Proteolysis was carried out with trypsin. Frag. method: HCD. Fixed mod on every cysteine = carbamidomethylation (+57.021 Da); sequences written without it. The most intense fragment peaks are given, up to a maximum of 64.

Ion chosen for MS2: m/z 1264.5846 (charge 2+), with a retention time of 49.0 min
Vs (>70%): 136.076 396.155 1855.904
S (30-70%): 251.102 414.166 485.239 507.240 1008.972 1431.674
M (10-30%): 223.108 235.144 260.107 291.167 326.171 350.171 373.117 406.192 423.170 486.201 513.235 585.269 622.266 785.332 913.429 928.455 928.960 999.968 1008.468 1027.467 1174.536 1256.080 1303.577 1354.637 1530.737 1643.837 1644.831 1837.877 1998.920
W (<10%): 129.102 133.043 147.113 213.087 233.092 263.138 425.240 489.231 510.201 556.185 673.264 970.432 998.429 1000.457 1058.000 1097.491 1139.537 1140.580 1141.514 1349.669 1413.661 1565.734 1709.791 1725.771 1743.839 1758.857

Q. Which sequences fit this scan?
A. {"YSYVCPDLVKEFNKYDTDGSK": "99%"}

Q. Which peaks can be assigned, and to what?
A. 147.11 is y1; 291.17 is y3; 406.19 is y4; 507.24 is y5; 622.27 is y6; 785.33 is y7; 913.43 is y8; 1027.47 is y9; 1174.54 is y10; 1303.58 is y11; 1431.67 is y12; 1530.74 is y13; 1643.84 is y14; 1758.86 is y15; 1855.90 is y16; 928.46 is y16^2; 1008.47 is y17^2; 1058.00 is y18^2; 1139.54 is y19^2; 251.10 is b2; 414.17 is b3; 513.24 is b4; 673.26 is b5; 998.43 is b8; 1097.49 is b9; 1354.64 is b11; 1743.84 is b14; 129.10 is y1-H2O; 489.23 is y5-H2O; 1413.66 is y12-H2O; 1998.92 is y17-NH3; 999.97 is y17-NH3^2; 233.09 is b2-H2O; 396.16 is b3-H2O; 223.11 is a2; 485.24 is a4; 970.43 is a8; 1256.08 is p-NH3^2; 213.09 is internal PD; 235.14 is internal YV-CO; 260.11 is internal VC; 263.14 is internal YV; 326.17 is internal PDL; 350.17 is internal SYV; 373.12 is internal CPD; 423.17 is internal YVC; 425.24 is internal PDLV; 486.20 is internal CPDL; 510.20 is internal SYVC; 133.04 is C(cam) immonium; 136.08 is Y immonium; 928.96 is y16^2 isotope; 1008.97 is y17^2 isotope; 1644.83 is y14 isotope

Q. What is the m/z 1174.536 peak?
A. The m/z 1174.536 peak is y10, meaning the last 10 residues (FNKYDTDGSK), charge 1+.

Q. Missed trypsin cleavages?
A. The sequence shows 2: after K10 and K14.